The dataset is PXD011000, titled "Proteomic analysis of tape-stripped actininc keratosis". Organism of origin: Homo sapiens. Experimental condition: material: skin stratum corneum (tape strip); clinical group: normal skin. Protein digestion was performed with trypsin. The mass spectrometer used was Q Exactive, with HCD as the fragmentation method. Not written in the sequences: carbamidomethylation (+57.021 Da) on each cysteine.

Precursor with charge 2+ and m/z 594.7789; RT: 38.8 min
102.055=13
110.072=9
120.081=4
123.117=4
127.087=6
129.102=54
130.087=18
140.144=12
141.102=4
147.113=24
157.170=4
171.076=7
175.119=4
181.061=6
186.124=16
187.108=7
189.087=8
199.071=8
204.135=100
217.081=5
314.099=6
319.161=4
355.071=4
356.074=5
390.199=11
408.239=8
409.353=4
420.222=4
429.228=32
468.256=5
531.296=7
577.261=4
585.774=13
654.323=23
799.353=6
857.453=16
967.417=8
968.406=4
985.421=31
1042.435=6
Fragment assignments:
y1 +K 147.113
y2 +G 204.135
y3 +D 319.161
y4 +A 390.199
y8 857.453
y8^2+ 429.228
b2 +ES 217.081
b7 799.353
b9 +AD 985.421
b10 +G 1042.435
y1-H2O 129.102
y1-NH3 130.087
y2-H2O 186.124
y2-NH3 187.108
y8-H2O^2+ 420.222
b2-H2O 199.071
b3-H2O 314.099
b9-H2O 967.417
b9-NH3 968.406
a1 102.055
a2 189.087
precursor-H2O^2+ 585.774
int. DPVR 468.256
int. PVRDAD 654.323
Possible peptides: {"ESDPVRDADGK": "99%"}
Modifications: none | Calculated monoisotopic mass: 1187.5418 Da | Error: +1.2 ppm | Share of listed intensity explained: 82% | Backbone bonds with an ion: 6 of 10 | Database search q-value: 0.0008 | Protein match: Serine protease inhibitor Kazal-type 5 (SPINK5, Q9NQ38) | Location: 724-734 | Organism: Homo sapiens | Measured neutral mass: 1187.543 Da